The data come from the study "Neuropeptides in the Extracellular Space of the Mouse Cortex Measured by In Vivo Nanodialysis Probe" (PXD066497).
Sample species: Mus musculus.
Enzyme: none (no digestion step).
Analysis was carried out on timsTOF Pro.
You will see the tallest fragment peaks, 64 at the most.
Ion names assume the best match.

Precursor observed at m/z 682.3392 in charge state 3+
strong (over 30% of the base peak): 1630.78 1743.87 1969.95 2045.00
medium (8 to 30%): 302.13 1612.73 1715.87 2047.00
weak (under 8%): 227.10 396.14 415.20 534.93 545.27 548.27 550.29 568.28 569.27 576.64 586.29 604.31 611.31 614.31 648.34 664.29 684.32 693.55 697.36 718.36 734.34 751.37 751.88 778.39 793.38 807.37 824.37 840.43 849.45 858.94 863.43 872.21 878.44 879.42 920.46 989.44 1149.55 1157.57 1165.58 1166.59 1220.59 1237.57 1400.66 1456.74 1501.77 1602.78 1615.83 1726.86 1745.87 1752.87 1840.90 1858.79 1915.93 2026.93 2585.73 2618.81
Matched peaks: y3 +PEG = 302.13, y8 = 879.42, y11 +AAQ = 1149.55, y12 +A = 1220.59, y18 = 1915.93, b5 = 569.27, b6 +K = 697.36, b11 = 1166.59, b14 +PHT = 1501.77, b14 2+ = 751.37, b15 +E = 1630.78, b16 +I = 1743.87, b17 +P = 1840.90, b18 +E = 1969.95, b8-H2O = 878.44, b15-NH3 2+ = 807.37, b16-NH3 = 1726.86, b16-H2O 2+ = 863.43, a16 = 1715.87, precursor = 2045.00, internal PDKQAA = 611.31
Proposed sequence: ERAPDKQAAAQPHTEIPEG 0.99
Chemical formula: C86H137N27O31; Precursor error: -0.8 ppm; Intensity explained: 69%; Cleavages seen: 11 of 18; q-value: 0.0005; Protein match: Microtubule-associated protein tau (Mapt, P10637); Residues: 71-89; Protein's organism: Mus musculus; Precursor neutral mass: 2043.996 Da; Residues the ladder does not order: R2-D5, A9-Q11, P12-T14